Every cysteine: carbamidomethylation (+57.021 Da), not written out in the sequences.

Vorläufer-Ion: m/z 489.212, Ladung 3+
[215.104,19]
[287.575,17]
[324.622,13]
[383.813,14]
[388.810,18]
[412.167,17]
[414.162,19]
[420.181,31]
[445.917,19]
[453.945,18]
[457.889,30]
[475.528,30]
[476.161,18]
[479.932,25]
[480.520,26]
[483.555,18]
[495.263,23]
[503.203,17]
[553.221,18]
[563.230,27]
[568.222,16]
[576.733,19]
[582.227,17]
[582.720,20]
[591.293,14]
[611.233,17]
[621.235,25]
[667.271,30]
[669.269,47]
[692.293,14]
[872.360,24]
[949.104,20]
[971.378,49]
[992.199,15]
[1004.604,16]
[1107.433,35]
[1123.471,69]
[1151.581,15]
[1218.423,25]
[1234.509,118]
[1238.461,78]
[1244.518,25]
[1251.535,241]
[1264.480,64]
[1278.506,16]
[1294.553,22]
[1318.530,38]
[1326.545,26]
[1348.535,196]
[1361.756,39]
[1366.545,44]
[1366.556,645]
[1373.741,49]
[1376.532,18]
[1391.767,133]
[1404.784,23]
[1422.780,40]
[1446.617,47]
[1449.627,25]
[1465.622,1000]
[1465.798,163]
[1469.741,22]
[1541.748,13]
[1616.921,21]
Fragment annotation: none made
Possible sequences: unassigned

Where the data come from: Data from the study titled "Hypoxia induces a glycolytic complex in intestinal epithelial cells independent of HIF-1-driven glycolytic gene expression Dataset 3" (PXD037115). Biological source: Homo sapiens. Experimental condition: strain: Caco-2; material: cells. Digest: trypsin. Mass spectrometer: Q Exactive. Peaks come from MaxQuant's processed lists, in which most multiply charged fragments are given as 1+.